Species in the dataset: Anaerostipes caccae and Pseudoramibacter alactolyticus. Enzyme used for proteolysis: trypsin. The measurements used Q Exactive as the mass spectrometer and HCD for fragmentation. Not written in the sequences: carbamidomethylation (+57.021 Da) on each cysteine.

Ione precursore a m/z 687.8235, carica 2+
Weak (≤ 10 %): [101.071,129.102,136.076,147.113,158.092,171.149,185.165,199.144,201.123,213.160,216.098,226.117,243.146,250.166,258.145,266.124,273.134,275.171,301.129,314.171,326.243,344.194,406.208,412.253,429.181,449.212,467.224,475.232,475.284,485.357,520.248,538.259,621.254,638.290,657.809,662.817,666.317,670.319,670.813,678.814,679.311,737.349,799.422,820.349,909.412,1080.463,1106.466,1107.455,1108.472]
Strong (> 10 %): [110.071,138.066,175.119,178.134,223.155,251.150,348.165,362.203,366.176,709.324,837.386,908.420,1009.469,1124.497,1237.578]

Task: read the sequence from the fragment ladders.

Precursor (2+) at m/z 687.8235: neutral mass 1373.632 Da.

y series, read from the C-terminus, beginning at water plus a proton (19.018):
y1 175.119: +156.101 = R
y? 475.232: +300.113 = perhaps H + Y, or N + W (order unknown)
y? 638.290: +163.058 = Y
y? 709.324: +71.034 = A
y? 837.386: +128.062 = Q
y? 908.420: +71.034 = A
y? 1009.469: +101.049 = T
y? 1124.497: +115.028 = D
y? 1237.578: +113.081 = L/I
Final y -> MH+: 137.06 = H

b series, N-terminal residue first, counted from a proton (1.007):
b2 251.150: +250.143 = perhaps H + L/I (order unknown)
b3 366.176: +115.026 = D
b4 467.224: +101.048 = T
b5 538.259: +71.035 = A
b6 666.317: +128.058 = Q
b7 737.349: +71.032 = A

Together the steps give HLDTAQAY<300.113>R, with each open stretch written as its mass. Any L could be I.

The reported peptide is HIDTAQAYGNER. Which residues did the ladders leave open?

300.113 Da is GNE, whose residues add up to 300.107.
Calculated mass 1373.632 Da; observed 1373.632 Da.

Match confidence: 99%
Interpreted peaks: y10 = 1124.497, immonium H = 110.071, a2 = 223.155, b2 = 251.150, y11 = 1237.578, y9 = 1009.469, y1 = 175.119, y7 = 837.386, y8 = 908.420, y6 = 709.324, b3 = 366.176, b3-H2O = 348.165, y5 = 638.290, y4 = 475.232, y10-NH3 = 1107.455, precursor-NH3++ = 679.311, precursor-H2O++ = 678.814, immonium Q = 101.071, y7-NH3 = 820.349, b4-H2O = 449.212, b7 = 737.349, b5 = 538.259, y1-NH3 = 158.092, b5-H2O = 520.248, b6 = 666.317, b4 = 467.224, y5-NH3 = 621.254, immonium Y = 136.076